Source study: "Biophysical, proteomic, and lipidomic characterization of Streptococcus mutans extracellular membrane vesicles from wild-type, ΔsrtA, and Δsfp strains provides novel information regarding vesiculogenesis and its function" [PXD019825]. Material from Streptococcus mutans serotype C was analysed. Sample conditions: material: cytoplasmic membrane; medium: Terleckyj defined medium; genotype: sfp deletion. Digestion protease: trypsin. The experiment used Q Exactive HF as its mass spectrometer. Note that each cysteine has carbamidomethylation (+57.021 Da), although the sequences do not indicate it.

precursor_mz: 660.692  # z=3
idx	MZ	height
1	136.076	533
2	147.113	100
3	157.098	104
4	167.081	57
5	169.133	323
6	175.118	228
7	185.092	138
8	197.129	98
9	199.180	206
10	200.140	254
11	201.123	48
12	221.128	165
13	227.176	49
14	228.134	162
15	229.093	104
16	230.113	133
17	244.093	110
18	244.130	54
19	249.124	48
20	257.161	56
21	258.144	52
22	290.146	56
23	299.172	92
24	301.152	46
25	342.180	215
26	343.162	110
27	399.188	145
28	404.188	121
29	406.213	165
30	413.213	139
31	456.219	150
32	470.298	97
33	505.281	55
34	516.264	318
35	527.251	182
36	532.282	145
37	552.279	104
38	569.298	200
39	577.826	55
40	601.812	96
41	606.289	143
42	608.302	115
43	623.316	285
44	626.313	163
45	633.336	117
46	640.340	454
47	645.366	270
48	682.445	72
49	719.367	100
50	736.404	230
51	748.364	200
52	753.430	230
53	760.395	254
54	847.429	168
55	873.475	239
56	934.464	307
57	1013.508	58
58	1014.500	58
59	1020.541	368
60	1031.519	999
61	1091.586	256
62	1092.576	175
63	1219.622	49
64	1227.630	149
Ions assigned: 1031.519 -> y9, 640.340 -> b6, 169.133 -> internal PV-CO, 516.264 -> y9^2, 934.464 -> y8, 623.316 -> b6-NH3, 200.140 -> a2, 736.404 -> b7-NH3, 753.430 -> b7, 342.180 -> b3, 748.364 -> y6, 569.298 -> b5, 847.429 -> y7, 406.213 -> y3, 626.313 -> internal PSVDQV, 228.134 -> b2, 456.219 -> b4, 1227.630 -> y11, 399.188 -> internal PSVD, 413.213 -> internal NNIA, 185.092 -> internal PS, 633.336 -> y5, 244.093 -> internal DQ, 343.162 -> internal VDQ, 552.279 -> b5-NH3, 157.098 -> internal PS-CO, 229.093 -> internal NN, 147.113 -> y1, 197.129 -> internal PV, 299.172 -> internal NIA, 1014.500 -> y9-NH3, 1013.508 -> y9-H2O, 167.081 -> internal PS-H2O, 257.161 -> y2-H2O, 505.281 -> y4, 258.144 -> y2-NH3
Call: NINNIAIPVPSVDQVMQK, 0.99
Modified residues: none | Elemental formula: C86H146N24O27S | Protein match: LPXTG cell wall anchor domain-containing protein (IGS65_002790, A0AAX1K404) | Organism: Streptococcus mutans | Precursor neutral mass: 1979.054 Da